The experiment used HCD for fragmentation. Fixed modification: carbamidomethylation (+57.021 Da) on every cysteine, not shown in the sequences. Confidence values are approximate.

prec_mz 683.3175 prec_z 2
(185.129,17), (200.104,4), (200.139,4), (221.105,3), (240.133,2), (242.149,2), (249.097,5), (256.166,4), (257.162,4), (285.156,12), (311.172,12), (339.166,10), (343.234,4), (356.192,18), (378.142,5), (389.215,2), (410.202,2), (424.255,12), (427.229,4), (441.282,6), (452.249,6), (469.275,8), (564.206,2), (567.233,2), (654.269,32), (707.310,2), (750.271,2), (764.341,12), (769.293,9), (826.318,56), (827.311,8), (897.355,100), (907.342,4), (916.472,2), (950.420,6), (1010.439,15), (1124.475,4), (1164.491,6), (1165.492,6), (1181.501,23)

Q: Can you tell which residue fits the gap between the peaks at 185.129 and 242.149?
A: Observed difference: 57.020. Matching residue: glycine (G). Residue mass: 57.021.

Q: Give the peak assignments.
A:
567.233: y4
654.269: y5 +S
769.293: y6 +D
826.318: y7 +G
897.355: y8 +A
1010.439: y9 +I
1124.475: y10 +N
1181.501: y11 +G
185.129: b2 +AL
242.149: b3 +G
356.192: b4 +N
469.275: b5 +I
339.166: b4-NH3
452.249: b5-NH3
441.282: a5
285.156: int(LGN)

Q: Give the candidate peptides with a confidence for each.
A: ALGNIAGDSTMCR (confident)

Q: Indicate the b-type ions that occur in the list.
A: b2, b3, b4 and b5.

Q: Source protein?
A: Importin subunit alpha-5 (KPNA1, P52294), residues 192 to 204.

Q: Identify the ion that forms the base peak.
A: At m/z 897.355: y8, corresponding to the last 8 residues (AGDSTMCR), charge 1+.